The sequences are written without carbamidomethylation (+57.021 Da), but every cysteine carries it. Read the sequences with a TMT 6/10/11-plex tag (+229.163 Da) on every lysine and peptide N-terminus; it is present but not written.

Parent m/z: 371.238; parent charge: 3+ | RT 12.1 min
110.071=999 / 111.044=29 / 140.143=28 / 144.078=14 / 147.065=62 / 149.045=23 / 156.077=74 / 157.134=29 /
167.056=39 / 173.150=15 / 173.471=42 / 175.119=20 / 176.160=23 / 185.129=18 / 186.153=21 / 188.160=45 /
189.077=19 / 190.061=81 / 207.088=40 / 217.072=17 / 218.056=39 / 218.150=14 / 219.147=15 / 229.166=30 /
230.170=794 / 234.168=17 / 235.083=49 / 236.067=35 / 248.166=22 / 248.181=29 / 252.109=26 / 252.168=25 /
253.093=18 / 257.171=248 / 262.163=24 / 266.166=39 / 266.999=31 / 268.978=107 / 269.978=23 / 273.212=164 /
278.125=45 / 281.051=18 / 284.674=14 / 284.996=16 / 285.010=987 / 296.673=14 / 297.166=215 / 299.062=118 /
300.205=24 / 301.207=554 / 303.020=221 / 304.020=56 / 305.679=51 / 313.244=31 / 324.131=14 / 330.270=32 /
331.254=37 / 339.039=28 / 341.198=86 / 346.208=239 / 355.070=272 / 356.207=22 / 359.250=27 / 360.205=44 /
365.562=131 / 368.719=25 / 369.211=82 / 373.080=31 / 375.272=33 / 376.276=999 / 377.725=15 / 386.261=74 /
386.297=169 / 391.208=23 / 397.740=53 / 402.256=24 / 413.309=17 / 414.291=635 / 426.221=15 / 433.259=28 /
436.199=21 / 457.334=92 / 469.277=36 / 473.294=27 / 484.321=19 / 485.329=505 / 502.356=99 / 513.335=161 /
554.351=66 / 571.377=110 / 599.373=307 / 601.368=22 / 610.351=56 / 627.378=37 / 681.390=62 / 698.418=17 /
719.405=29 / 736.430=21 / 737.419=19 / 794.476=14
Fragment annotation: 376.276 is y1 +K, 513.335 is y2 +H, 257.171 is y2++, 301.207 is b1 +A, 599.373 is b5, 736.430 is b6 +H, 368.719 is b6++, 359.250 is y1-NH3, 794.476 is y6-NH3, 397.740 is y6-NH3++, 273.212 is a1, 571.377 is a5, 365.562 is prec-NH3+++, 110.071 is imm(H), 230.170 is whole tag
Putative peptide: AGGLAHK (55%) or anything else (45%)

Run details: The biological material was derived from Thermochaetoides thermophila. The sample: strain: CGMCC 3.17990; material: mycelium; medium: CCM medium; time: 3 days growth; temperature: 30, 50 and 55 °C mixed in one TMT set; fraction: 4. Digestion of the proteins employed trypsin. Acquisition: HCD on Q Exactive Plus.